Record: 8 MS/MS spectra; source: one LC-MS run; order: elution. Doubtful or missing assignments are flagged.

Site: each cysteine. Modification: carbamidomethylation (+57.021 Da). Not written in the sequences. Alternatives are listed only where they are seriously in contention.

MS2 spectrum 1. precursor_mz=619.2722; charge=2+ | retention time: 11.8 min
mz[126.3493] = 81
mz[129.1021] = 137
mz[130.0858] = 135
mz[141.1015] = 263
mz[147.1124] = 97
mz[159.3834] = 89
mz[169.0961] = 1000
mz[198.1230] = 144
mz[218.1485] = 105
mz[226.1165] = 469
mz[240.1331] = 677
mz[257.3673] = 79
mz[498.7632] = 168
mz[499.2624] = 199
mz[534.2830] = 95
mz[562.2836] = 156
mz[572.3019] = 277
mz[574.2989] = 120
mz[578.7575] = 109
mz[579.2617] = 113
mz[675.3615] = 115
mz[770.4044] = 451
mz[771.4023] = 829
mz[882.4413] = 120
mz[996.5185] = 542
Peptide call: unidentified
Measured neutral mass: 1236.530 Da

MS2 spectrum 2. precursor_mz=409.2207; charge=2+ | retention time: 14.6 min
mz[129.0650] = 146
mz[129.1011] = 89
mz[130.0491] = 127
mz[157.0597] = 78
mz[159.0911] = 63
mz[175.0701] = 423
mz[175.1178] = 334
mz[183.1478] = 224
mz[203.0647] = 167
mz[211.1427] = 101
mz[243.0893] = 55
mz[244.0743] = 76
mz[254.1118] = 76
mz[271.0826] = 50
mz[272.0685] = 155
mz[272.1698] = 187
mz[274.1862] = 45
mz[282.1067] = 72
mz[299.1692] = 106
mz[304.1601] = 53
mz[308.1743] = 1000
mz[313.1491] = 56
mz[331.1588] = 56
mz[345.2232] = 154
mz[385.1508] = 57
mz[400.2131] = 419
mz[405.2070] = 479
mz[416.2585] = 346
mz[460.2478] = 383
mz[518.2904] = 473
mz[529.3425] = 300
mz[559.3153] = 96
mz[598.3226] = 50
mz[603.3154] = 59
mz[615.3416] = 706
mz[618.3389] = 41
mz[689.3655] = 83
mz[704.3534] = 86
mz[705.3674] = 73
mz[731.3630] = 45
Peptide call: QCIAAVR, 98%
Formula: C33H60N12O10S; Mass error: -0.9 ppm; Backbone bonds with an ion: 6 of 6; Measured neutral mass: 816.427 Da
Fragment ions:
y1	175.1178
y2	274.1862
y3	345.2232
y4	416.2585
y5	529.3425
y6	689.3655
b2-H2O	271.0826
b2-NH3	272.0685
b3-NH3	385.1508
precursor-H2O²⁺	400.2131

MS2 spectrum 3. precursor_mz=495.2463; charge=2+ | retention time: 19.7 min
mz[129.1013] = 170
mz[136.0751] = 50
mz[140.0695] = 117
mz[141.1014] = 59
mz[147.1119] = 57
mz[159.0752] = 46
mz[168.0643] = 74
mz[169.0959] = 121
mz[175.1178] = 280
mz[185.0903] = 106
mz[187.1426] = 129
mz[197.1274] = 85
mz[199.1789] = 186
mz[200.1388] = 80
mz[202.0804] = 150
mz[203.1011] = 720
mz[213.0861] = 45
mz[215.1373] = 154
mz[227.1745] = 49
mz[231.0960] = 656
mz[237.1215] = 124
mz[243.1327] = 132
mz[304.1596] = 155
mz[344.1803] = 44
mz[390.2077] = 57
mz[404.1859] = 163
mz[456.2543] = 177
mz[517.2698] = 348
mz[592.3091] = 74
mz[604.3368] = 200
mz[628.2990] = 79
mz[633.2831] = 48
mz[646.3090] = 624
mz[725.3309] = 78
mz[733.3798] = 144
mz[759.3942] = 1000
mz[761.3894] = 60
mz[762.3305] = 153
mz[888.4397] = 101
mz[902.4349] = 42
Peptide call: TEIELNDR, 95%
Formula: C40H68N12O17; Mass error: -4.5 ppm; Backbone bonds with an ion: 6 of 7; Measured neutral mass: 988.478 Da
Fragment ions:
y1	175.1178
y3	404.1859
y4	517.2698
y5	646.3090
y6	759.3942
y7	888.4397
b2	231.0960
b3	344.1803
y5-H2O	628.2990
b2-H2O	213.0861
a2	203.1011
int(EI-CO)	215.1373
int(EI)	243.1327

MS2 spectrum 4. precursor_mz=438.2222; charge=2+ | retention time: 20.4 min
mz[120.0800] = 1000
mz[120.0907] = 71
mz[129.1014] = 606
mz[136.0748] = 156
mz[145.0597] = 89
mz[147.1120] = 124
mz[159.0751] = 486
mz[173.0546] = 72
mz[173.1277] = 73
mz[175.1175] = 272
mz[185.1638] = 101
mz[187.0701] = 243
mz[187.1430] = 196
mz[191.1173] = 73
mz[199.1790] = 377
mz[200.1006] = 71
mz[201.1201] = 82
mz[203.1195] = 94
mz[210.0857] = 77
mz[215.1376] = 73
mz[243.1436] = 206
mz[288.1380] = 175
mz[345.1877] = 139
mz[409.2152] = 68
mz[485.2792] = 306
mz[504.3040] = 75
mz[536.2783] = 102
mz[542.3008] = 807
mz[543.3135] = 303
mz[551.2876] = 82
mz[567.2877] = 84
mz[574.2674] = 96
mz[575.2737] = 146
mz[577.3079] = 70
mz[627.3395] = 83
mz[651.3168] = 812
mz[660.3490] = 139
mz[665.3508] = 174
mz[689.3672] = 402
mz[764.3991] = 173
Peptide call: DAFGPNVR, 60%
Measured neutral mass: 874.430 Da
Fragment ions:
y1	175.1175
y4	485.2792
y4²⁺	243.1436
y5	542.3008
y6	689.3672
y6²⁺	345.1877
b2	187.0701
a2	159.0751
F immonium	120.0800

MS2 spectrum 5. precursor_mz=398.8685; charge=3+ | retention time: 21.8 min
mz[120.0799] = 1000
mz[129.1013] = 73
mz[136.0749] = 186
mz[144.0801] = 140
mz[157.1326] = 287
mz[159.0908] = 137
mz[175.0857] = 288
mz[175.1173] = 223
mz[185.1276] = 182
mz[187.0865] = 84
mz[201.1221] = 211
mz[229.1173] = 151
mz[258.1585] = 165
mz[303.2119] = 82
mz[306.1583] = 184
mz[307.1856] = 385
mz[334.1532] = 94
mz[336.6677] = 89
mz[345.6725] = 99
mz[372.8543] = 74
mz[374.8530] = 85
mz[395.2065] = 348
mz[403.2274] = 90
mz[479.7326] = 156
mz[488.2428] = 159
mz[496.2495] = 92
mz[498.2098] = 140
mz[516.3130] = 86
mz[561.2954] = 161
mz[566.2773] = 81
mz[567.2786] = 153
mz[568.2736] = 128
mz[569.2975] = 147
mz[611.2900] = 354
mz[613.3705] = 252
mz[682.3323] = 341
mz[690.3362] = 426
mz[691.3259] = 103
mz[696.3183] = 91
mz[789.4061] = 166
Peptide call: no confident match
Measured neutral mass: 1193.584 Da

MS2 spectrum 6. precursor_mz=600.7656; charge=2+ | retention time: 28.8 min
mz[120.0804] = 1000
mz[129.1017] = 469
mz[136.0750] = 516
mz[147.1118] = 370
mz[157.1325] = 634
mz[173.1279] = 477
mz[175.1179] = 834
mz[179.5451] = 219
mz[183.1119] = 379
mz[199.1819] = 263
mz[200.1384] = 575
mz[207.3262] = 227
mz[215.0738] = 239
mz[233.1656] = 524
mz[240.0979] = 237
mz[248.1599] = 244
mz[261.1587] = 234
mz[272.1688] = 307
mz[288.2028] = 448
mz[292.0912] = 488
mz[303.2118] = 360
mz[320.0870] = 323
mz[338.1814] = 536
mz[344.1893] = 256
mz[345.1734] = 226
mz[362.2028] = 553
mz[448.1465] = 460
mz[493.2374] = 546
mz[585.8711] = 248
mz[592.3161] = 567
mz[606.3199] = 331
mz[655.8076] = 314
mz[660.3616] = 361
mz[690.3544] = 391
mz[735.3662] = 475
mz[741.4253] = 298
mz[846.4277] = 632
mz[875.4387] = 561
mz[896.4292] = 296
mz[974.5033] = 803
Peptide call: unidentified
Measured neutral mass: 1199.517 Da

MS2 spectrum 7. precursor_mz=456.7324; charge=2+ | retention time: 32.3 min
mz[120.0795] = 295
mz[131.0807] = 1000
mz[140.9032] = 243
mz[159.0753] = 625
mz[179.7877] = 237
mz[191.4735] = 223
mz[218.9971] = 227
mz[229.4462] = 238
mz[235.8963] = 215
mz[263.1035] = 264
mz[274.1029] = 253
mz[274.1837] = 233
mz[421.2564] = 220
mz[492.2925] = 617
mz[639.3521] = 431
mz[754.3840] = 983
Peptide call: unknown
Measured neutral mass: 911.450 Da

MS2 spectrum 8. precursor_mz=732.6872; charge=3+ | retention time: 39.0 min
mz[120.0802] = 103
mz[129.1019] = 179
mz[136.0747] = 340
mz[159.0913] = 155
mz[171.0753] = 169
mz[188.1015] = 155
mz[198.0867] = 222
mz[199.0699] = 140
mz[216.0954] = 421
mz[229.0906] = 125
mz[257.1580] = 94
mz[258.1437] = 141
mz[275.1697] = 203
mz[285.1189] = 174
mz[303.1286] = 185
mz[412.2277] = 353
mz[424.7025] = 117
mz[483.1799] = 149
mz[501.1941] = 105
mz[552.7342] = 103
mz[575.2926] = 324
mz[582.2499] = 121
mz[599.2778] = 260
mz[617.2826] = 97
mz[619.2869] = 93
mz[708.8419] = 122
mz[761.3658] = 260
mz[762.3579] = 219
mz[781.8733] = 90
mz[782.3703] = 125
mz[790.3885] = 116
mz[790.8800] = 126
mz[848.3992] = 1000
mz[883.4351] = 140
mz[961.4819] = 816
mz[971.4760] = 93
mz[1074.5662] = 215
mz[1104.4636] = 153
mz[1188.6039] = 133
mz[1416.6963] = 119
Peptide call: not identified
Measured neutral mass: 2195.040 Da

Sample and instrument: The enzyme used for digestion was trypsin. Peptides were fragmented with HCD and the spectra were recorded on Orbitrap Exploris 480.